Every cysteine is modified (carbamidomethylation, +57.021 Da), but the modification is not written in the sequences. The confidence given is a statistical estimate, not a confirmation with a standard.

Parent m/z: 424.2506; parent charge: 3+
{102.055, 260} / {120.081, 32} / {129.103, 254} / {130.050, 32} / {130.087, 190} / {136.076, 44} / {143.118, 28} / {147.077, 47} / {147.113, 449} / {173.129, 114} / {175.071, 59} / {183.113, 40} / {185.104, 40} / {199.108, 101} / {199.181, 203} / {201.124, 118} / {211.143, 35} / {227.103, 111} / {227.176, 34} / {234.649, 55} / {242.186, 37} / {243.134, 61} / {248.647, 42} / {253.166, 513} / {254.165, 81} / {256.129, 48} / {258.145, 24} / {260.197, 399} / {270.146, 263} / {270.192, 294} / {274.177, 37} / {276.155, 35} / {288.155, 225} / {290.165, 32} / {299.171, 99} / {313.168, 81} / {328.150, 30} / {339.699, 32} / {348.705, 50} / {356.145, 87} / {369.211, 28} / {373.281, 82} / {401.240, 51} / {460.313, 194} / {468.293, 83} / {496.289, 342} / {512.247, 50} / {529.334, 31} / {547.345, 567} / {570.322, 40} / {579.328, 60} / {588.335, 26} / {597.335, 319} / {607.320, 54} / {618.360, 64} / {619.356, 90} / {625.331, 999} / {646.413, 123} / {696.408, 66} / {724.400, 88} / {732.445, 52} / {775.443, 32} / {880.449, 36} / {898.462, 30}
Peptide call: IRPEEVSSIIK [firm, 99%]
Precursor error: +0.6 ppm
Bond coverage: 9 of 10
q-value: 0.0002
Peptide ends: one end was not made by the enzyme
Order not shown by the fragments: P3-E4
Interpreted peaks: 625.331 is b5, 547.345 is y5, 253.166 is b2-NH3, 147.113 is y1, 260.197 is y2, 496.289 is b4, 597.335 is a5, 270.192 is b2, 270.146 is internal SSI-H2O, 102.055 is E immonium, 129.103 is y1-H2O, 288.155 is internal SSI, 199.181 is internal II-CO, 460.313 is y4, 130.087 is y1-NH3, 646.413 is y6, 201.124 is internal SI, 173.129 is internal SI-CO, 227.103 is internal PE, 199.108 is internal PE-CO, 724.400 is b6, 356.145 is internal PEE, 468.293 is a4, 373.281 is y3, 313.168 is b5(2+), 696.408 is a6, 579.328 is y10(2+), 175.071 is internal SS, 607.320 is b5-H2O, 401.240 is internal SSII, 512.247 is internal RPEE, 147.077 is internal SS-CO, 248.647 is b4(2+), 183.113 is internal SI-H2O, 570.322 is y10-H2O(2+), 242.186 is y2-H2O, 274.177 is y5(2+), 880.449 is b8-H2O, 227.176 is internal II, 529.334 is y5-H2O, 898.462 is b8

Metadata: The proteins had been digested by trypsin. Instrument: Q Exactive HF; fragmentation: HCD.